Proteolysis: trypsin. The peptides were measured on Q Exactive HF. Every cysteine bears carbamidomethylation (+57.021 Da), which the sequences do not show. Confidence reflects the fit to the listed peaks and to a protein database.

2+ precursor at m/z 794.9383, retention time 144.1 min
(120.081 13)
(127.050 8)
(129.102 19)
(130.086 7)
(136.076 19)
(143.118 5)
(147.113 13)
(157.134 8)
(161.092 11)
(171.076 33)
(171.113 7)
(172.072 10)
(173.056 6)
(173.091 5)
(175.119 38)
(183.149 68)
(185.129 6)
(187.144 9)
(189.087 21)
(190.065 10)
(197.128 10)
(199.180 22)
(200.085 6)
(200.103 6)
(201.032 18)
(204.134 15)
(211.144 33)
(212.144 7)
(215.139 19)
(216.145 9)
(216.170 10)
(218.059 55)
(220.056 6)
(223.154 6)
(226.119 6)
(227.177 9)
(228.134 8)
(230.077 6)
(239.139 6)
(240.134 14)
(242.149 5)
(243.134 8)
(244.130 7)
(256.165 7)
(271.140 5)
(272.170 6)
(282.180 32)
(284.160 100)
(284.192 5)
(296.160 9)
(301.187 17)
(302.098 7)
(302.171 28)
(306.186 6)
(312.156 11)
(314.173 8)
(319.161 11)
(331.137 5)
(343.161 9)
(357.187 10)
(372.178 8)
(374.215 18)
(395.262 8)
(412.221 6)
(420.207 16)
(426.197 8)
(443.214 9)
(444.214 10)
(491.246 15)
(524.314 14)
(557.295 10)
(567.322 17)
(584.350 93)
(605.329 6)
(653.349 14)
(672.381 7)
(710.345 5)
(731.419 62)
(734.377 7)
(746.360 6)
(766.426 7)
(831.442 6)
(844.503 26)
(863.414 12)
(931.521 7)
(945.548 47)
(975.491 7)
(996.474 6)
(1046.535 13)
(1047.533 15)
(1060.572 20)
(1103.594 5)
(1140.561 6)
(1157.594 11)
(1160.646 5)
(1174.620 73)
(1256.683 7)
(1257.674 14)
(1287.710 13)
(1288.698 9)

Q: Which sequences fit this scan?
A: STLINDTLFPIAQR
Reliability: 99%
Could also be: none

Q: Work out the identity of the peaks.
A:
  175.12 y(1)
  374.22 y(3)
  584.35 y(5)
  731.42 y(6)
  844.50 y(7)
  945.55 y(8)
  1060.57 y(9)
  1174.62 y(10)
  1287.71 y(11)
  189.09 b(2)
  302.17 b(3)
  357.19 y(3)-NH3
  567.32 y(5)-NH3
  1157.59 y(10)-NH3
  171.08 b(2)-H2O
  284.16 b(3)-H2O
  161.09 a(2)
  157.13 int IA-CO
  183.15 int PI-CO
  185.13 int IA
  187.14 int TL-CO
  197.13 int TL-H2O
  199.18 int LI-CO
  200.10 int AQ
  211.14 int PI
  215.14 int TL
  227.18 int LI
  228.13 int IN
  230.08 int ND
  282.18 int PIA
  343.16 int IND
  120.08 imm F

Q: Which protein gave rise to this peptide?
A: UvrABC system protein A (uvrA, B4EYJ1, Proteus mirabilis), residues 647 to 660.